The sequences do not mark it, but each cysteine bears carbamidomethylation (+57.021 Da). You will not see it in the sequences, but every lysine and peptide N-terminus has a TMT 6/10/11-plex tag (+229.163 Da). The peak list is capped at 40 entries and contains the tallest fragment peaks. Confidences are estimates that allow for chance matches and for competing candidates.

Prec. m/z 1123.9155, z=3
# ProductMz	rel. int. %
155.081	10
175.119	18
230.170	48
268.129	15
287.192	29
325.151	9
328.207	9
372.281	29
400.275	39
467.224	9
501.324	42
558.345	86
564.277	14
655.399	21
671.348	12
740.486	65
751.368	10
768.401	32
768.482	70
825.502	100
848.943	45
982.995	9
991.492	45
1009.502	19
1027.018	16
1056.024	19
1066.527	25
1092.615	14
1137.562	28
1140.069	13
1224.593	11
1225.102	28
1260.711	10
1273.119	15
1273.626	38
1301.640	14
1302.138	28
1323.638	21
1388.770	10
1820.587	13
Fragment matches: none made
Top candidate: unassigned

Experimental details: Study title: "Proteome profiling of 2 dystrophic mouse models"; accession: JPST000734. The biological material was derived from Mus musculus. Conditions of this sample: strain: C57BL/6 background; material: tibialis anterior muscle; health: mixed: healthy and Duchenne muscular dystrophy models; time: 16 weeks of age; multiplexed genotypes: wild type, mdx, mdx52 (3 mice each). Protease used: trypsin. The peptide ions were fragmented by HCD; the mass spectrometer was Q Exactive.